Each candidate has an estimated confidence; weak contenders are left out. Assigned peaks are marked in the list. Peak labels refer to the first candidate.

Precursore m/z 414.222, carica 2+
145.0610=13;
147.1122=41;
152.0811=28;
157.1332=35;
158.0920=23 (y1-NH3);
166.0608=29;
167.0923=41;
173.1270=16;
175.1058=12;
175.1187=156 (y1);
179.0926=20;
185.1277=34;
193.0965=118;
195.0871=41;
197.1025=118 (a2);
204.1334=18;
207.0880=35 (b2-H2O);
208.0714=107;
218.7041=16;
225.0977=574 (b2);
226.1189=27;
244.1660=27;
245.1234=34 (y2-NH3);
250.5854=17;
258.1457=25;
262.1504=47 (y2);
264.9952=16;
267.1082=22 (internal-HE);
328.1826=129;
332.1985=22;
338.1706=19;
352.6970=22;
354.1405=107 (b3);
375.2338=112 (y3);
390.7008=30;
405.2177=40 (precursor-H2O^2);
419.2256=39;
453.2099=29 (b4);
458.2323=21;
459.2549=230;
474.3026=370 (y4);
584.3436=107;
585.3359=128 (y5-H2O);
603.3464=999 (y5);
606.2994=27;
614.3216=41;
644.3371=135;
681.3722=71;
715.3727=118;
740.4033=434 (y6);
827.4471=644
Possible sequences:
#1 SHEVISR - confident, 99%
Molecular formula: C34H58N12O12
Share of listed intensity explained: 58%
Backbone bonds with an ion: 6 of 6
Observed mass: 826.429 Da
Peptide ends: one end was not made by the enzyme

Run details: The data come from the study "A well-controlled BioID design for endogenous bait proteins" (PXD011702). In terms of species, the sample is from Homo sapiens. HCT116 cells, doxorubicin 1 µM and biotin 50 µM for 24 h, RIPA lysis, streptavidin bead enrichment of biotinylated proteins, on-bead trypsin digestion, label-free LC-MS/MS on Q Exactive (HCD). Sample conditions: strain: HCT116; material: cells; treatment: doxorubicin and biotin; dose: doxorubicin 1 µM; biotin 50 µM; time: 24 h; medium: McCoy's 5A with dialyzed FBS; extract: streptavidin enrichment of biotinylated proteins. The protease here was trypsin. Which instrument? Q Exactive. Note that fragments of known charge are reported as if singly charged.